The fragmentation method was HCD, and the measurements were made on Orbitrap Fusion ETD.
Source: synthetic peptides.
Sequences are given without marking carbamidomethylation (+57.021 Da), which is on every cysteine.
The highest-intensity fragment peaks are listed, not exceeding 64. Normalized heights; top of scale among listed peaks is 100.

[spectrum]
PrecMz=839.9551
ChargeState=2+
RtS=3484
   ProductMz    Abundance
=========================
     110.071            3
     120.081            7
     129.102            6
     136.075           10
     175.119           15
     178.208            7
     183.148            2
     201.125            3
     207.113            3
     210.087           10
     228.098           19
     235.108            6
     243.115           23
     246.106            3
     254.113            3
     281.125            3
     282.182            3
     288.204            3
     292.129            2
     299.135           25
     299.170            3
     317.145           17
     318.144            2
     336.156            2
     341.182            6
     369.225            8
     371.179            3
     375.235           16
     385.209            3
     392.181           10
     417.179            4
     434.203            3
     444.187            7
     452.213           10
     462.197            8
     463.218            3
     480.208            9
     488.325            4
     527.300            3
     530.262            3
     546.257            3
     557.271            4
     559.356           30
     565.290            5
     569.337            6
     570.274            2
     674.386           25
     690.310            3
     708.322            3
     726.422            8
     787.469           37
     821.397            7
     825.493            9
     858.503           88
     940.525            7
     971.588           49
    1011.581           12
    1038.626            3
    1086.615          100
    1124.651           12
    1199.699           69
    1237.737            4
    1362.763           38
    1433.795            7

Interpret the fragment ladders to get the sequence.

The precursor at m/z 839.9551 with charge 2+ has a neutral mass of 1677.896 Da.

y series (read from the C-terminus; start 19.018, water plus a proton):
y1 175.119: +156.101 = R
y2 288.204: +113.085 = L/I
y3 375.235: +87.031 = S
y5 559.356: +184.121 = tentatively A + L/I, order unknown
y6 674.386: +115.030 = D
y7 787.469: +113.083 = L/I
y8 858.503: +71.034 = A
y9 971.588: +113.085 = L/I
y10 1086.615: +115.027 = D
y11 1199.699: +113.084 = L/I
y12 1362.763: +163.064 = Y
y13 1433.795: +71.032 = A
Spacing between the final y ion and MH+: 245.11 = a gap (residues unknown)

b ladder, starting at 1.007 for a proton, read from the N-terminus:
b? 246.106: +245.099 = tentatively M + N, order unknown
b? 317.145: +71.039 = A
b? 480.208: +163.063 = Y
b? 708.322: +228.114 = tentatively D + L/I, or E + V, order unknown
b? 821.397: +113.075 = L/I

Together the steps give <gap 245.099>AYLDLALD<gap 184.121>SLR, with each open stretch written as its mass. Any L could be I.

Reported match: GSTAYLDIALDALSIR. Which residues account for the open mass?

245.099 = GST (calculated 245.101)
184.121 = AL (calculated 184.121)
Total: 1677.894 Da calculated, 1677.896 Da from the precursor.

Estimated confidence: very strong
Assigned peaks: 175.119 = y1; 288.204 = y2; 375.235 = y3; 559.356 = y5; 674.386 = y6; 787.469 = y7; 858.503 = y8; 971.588 = y9; 1086.615 = y10; 1199.699 = y11; 1362.763 = y12; 1433.795 = y13; 246.106 = b3; 317.145 = b4; 480.208 = b5; 708.322 = b7; 821.397 = b8; 228.098 = b3-H2O; 299.135 = b4-H2O; 462.197 = b5-H2O; 690.310 = b7-H2O; 452.213 = a5; 201.125 = internal LS; 207.113 = internal AY-CO; 235.108 = internal AY; 318.144 = internal TAY-H2O; 336.156 = internal TAY; 392.181 = internal YLD; 463.218 = internal AYLD; 136.075 = imm(Y)
Likely also present: APCLLLADVPFLPPR, charge 2, m/z 839.97; its peaks: 369.225 = y3; 726.422 = y6; 825.493 = y7; 940.525 = y8; 1124.651 = y10; 1237.737 = y11